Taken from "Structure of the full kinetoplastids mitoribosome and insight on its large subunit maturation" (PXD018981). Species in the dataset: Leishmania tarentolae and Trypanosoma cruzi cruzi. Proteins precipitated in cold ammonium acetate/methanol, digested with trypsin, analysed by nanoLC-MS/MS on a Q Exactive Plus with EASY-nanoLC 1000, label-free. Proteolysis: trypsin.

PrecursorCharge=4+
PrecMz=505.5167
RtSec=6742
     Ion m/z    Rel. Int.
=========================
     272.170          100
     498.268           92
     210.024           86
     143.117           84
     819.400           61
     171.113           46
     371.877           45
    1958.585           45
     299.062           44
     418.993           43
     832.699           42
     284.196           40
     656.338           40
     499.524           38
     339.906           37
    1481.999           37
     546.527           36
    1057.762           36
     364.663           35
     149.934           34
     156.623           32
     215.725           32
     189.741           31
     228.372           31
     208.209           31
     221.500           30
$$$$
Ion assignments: 272.170 y2 +PR; 498.268 y4 +PE; 171.113 b2 +AV; 284.196 b3 +I; 143.117 a2
Peptide call: AVIVAYDRQPFFNPEPR
Certainty: strong, 90%
PTMs: none
Monoisotopic mass: 2018.0374 Da
Error: +0.1 ppm
Matched intensity: 30%
Backbone bonds with an ion: 4 of 16
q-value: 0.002
Precursor neutral mass: 2018.038 Da
Residues whose order the peaks leave open: A1-V2, V4-N13, P14-E15, P16-R17